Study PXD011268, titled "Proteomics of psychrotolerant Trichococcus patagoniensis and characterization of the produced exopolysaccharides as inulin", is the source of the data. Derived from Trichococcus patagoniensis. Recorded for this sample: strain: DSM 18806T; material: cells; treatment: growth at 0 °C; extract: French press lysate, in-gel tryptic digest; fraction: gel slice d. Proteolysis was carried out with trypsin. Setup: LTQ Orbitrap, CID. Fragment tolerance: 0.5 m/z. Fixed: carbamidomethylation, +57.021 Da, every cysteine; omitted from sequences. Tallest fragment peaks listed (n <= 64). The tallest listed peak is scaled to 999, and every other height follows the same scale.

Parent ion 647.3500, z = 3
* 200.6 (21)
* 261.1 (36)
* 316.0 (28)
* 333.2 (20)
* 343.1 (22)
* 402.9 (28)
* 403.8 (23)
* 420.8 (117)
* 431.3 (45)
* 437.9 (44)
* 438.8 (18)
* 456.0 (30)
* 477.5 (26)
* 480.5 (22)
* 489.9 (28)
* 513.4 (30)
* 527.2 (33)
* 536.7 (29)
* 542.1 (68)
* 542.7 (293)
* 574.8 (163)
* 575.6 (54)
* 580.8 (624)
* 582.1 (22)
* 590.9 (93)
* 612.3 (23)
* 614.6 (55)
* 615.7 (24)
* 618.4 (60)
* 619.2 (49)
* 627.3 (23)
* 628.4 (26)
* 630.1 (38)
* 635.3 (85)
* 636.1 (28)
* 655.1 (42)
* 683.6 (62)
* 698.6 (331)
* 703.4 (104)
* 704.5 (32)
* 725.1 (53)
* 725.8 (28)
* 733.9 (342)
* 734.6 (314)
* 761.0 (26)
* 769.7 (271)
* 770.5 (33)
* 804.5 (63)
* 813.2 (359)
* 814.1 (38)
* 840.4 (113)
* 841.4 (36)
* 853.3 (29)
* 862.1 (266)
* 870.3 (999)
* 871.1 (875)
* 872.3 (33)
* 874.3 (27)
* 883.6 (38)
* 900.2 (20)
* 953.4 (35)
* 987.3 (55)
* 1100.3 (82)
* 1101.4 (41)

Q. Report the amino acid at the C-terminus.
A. Arginine, symbol R.

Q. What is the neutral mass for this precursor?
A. 1939.028 Da = 3 × (m/z − 1.00728).

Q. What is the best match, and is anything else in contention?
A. SIDSAASKNLIHQNKASR [99%]

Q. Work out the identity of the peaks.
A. 333.2 (y3), 420.8 (y7++), 527.2 (b6-H2O), 542.7 (y15+++ or b11-NH3++), 580.8 (y16+++), 590.9 (y10++), 698.6 (y12++), 703.4 (y6), 704.5 (y6 13C), 733.9 (y13++), 769.7 (y14++), 813.2 (y15++), 840.4 (y7), 841.4 (y7 13C), 870.3 (y16++), 874.3 (b9), 883.6 (b17++), 953.4 (y8), 987.3 (b10), 1100.3 (b11), 1101.4 (b11 13C)

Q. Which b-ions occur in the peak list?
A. b9, b10, b11 and b17.

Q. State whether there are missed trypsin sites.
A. Missed cleavage count: 2; located after K8 and K15.

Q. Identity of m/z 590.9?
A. The peak at m/z 590.9 comes from y10++, that is, the last 10 residues (NLIHQNKASR), charge 2+.